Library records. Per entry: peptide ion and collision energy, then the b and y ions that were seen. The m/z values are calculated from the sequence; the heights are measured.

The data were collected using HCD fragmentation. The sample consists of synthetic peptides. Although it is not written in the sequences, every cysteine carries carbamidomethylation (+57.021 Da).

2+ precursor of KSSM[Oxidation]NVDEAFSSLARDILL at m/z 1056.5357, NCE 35
132.1019 : 7 "y1"
216.1343 : 23 "b2"
245.1860 : 13 "y2"
303.1663 : 11 "b3"
450.2017 : 12 "b4"
564.2446 : 14 "b5"
629.3981 : 22 "y5"
663.3130 : 22 "b6"
700.4352 : 41 "y6"
778.3400 : 28 "b7"
813.5193 : 33 "y7"
820.3909 : 7 "b15(2+)"
877.9044 : 49 "b16(2+)"
900.5513 : 49 "y8"
907.3826 : 11 "b8"
934.4464 : 19 "b17(2+)"
978.4197 : 9 "b9"
987.5833 : 90 "y9"
990.9884 : 19 "b18(2+)"
1134.6517 : 93 "y10"
1205.6888 : 100 "y11"
1334.7314 : 65 "y12"
1449.7584 : 76 "y13"
1548.8268 : 9 "y14"

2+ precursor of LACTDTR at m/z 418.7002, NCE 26
175.1190 : 3 "y1"
185.1284 : 31 "b2"
276.1666 : 53 "y2"
326.6396 : 28 "y5(2+)"
345.1591 : 6 "b3"
362.1581 : 2 "y6(2+)"
391.1936 : 11 "y3"
492.2412 : 25 "y4"
652.2719 : 100 "y5"
723.3090 : 47 "y6"

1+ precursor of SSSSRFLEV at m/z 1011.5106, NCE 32
175.0713 : 7 "b2"
247.1288 : 3 "y2"
505.2365 : 77 "b5"
652.3049 : 16 "b6"
663.3824 : 5 "y5"
750.4145 : 9 "y6"
765.3890 : 16 "b7"
837.4465 : 4 "y7"
894.4316 : 100 "b8"
924.4785 : 4 "y8"

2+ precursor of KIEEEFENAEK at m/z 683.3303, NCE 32
147.1128 : 32 "y1"
242.1863 : 21 "b2"
276.1554 : 17 "y2"
347.1925 : 17 "y3"
371.2289 : 13 "b3"
461.2354 : 34 "y4"
500.2715 : 6 "b4"
545.7562 : 4 "b9(2+)"
590.2780 : 19 "y5"
629.3141 : 9 "b5"
737.3464 : 26 "y6"
776.3825 : 9 "b6"
866.3890 : 21 "y7"
905.4251 : 13 "b7"
995.4316 : 30 "y8"
1019.4680 : 11 "b8"
1090.5051 : 11 "b9"
1124.4742 : 100 "y9"
1219.5477 : 11 "b10"
1237.5583 : 45 "y10"

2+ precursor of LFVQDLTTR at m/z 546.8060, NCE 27
175.1190 : 3 "y1"
261.1598 : 92 "b2"
276.1666 : 4 "y2"
360.2282 : 11 "b3"
367.1956 : 6 "y6(2+)"
377.2143 : 11 "y3"
416.7298 : 23 "y7(2+)"
488.2867 : 2 "b4"
490.2984 : 13 "y4"
603.3137 : 2 "b5"
605.3253 : 44 "y5"
733.3839 : 77 "y6"
832.4523 : 100 "y7"
979.5208 : 13 "y8"

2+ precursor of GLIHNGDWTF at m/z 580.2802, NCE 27
166.0863 : 100 "y1"
171.1128 : 3 "b2"
267.1339 : 63 "y2"
354.1772 : 1 "b7(2+)"
421.2558 : 9 "b4"
447.2169 : 4 "b8(2+)"
453.2133 : 2 "y3"
497.7407 : 13 "b9(2+)"
535.2987 : 6 "b5"
592.3202 : 3 "b6"
707.3471 : 37 "b7"
893.4265 : 66 "b8"
989.4476 : 3 "y8"
994.4741 : 50 "b9"